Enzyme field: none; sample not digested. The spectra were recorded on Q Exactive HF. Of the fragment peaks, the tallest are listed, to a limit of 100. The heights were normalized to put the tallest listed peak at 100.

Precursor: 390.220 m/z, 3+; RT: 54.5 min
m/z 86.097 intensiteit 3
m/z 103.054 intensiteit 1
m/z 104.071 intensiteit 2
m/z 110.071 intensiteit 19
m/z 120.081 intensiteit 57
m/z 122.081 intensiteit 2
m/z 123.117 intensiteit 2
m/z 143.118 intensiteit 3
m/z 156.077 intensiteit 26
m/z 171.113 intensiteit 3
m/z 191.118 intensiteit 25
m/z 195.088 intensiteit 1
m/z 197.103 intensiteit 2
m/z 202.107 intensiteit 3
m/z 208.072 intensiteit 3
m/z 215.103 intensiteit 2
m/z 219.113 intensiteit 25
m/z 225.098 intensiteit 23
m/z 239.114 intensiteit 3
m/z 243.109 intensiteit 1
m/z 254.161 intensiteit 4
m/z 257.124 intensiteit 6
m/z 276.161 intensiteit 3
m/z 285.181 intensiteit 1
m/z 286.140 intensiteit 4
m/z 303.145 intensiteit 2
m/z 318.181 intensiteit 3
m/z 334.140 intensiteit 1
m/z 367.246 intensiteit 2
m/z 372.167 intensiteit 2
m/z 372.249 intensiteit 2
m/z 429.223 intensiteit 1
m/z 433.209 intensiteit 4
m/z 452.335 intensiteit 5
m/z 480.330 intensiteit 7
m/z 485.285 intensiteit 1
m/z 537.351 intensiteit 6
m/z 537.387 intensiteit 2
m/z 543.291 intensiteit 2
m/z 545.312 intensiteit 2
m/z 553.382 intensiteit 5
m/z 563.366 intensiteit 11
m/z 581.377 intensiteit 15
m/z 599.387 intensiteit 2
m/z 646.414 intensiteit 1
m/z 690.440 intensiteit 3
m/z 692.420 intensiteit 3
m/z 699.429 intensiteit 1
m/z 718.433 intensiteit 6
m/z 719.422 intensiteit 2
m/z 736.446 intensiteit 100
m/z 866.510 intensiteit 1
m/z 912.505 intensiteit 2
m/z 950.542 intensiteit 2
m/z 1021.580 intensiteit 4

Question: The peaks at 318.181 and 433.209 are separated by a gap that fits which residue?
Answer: Gap 115.028: aspartate (D), residue mass 115.027.

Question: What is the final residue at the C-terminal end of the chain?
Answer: H, histidine.

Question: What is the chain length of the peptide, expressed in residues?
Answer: Length: 10 residues.

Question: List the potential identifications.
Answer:
1. FAVDPRIITH - 99%

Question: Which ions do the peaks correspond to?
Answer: L/I immonium = 86.10 | H immonium = 110.07 | F immonium = 120.08 | int. AV-CO = 143.12 | y1 = 156.08 | int. AV = 171.11 | a2 = 191.12 | int. VD = 215.10 | b2 = 219.11 | y2-H2O = 239.11 | int. PR = 254.16 | y2 = 257.12 | int. AVD = 286.14 | b3 = 318.18 | int. PRI = 367.25 | b4 = 433.21 | int. PRII = 480.33 | int. PRIIT = 581.38 | y6-H2O = 718.43 | y6-NH3 = 719.42 | y6 = 736.45 | y8 = 950.54 | y9 = 1021.58

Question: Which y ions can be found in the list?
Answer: y1, y2, y6, y8 and y9.